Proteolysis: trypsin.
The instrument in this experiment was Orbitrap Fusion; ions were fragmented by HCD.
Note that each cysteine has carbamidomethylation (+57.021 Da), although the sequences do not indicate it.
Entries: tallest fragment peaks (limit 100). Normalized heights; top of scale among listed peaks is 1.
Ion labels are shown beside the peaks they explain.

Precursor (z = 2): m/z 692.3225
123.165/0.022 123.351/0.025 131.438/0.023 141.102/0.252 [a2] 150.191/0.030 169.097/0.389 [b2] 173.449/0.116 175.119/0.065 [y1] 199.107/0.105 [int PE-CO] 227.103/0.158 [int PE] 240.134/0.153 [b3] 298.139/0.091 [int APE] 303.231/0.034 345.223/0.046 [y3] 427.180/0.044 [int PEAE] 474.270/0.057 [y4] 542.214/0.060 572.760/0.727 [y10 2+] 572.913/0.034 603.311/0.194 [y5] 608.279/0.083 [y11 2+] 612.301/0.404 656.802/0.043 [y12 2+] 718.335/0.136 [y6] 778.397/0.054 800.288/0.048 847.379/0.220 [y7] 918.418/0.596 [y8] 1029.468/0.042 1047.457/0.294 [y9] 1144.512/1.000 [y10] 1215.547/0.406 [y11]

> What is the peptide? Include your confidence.
APAPEAEDEEVAR
Confidence: high